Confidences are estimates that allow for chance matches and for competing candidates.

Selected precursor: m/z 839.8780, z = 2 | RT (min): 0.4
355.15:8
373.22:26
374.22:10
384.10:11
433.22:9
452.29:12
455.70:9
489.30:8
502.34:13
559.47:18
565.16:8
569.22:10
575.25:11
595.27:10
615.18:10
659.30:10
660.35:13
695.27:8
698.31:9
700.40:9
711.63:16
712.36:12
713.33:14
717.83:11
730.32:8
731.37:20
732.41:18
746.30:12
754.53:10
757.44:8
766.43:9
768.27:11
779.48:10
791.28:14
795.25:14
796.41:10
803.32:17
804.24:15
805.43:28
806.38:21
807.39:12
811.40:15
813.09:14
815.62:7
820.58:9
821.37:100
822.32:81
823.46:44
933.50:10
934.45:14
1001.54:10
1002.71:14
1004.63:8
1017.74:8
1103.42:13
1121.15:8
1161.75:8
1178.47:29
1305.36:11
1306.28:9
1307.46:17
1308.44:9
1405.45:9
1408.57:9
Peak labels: y(4) = 502.34; y(5) +G = 559.47; y(6) +T = 660.35; y(7) +A = 731.37; y(9) +TT = 933.50; y(10) +A = 1004.63; y(12) +SS = 1178.47; y(14) 2+ +QQ = 717.83; b(7) = 746.30; y(7)-H2O = 713.33; y(8)-NH3 = 815.62; b(10)-H2O = 1001.54; b(11)-NH3 = 1103.42; b(3)-H2O or y(3)-H2O = 355.15; y(3) or b(3) = 373.22
Putative peptide: DEQQSSATTATGETPR (confident)
Elemental formula: C65H107N21O31
Calculated monoisotopic mass: 1677.7442 Da
Precursor error: -1.6 ppm
Intensity explained: 22%
Backbone bonds with an ion: 8 of 15
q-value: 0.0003
Observed mass: 1677.741 Da
Residues whose order the peaks leave open: D1-E2, E13-R16

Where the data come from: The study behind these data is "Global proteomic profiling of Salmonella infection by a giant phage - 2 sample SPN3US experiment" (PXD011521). Proteolysis: trypsin. Measured on LTQ Orbitrap Velos. Fragment masses are of low resolution, good to about 0.5 m/z.